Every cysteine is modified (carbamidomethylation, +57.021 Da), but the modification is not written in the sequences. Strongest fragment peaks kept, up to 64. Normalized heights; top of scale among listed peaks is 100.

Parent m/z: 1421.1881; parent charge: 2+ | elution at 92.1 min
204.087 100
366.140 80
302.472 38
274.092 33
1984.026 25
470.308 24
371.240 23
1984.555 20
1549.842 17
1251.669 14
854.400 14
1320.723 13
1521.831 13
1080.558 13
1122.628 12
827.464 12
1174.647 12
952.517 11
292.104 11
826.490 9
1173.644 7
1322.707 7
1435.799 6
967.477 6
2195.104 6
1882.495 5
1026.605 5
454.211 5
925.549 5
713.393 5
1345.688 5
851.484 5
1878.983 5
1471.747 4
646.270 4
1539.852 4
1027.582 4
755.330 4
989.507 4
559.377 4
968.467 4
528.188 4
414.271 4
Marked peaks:
| m/z | ion |
|---|---|
| 559.377 | y5 |
| 851.484 | y7 |
| 952.517 | y8 |
| 1122.628 | y10 |
| 1251.669 | y11 |
| 1435.799 | y13 |
| 1549.842 | y14 |
| 1878.983 | y17 |
Leading candidate: YGGGFYSTQ[Deamidated]DTINAIEGLTEYSLLVK as its M+1 isotope
Certainty: high
Explained intensity: 12%
Measured neutral mass: 2840.362 Da (M+1 peak)
Order taken from the database: Y1-Q9, D10-I12, A14-I15, G17-L18, E20-Y21, S22-K26

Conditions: This sample is of Homo sapiens origin. Plasma proteomics of biologic-naive axial spondyloarthritis patients before and during treatment with the TNF inhibitor adalimumab, sampled at baseline, day 3-5, week 2 and week 14. Patients were classified as responders or non-responders by ASAS20 at week 14 to find markers of treatment effect and response. Sample conditions: material: depleted plasma; time: baseline; treatment: none (pre-treatment); clinical group: axial spondyloarthritis, non-responder. Peptides were generated by digestion with trypsin. Mass spectrometer: Q Exactive HF.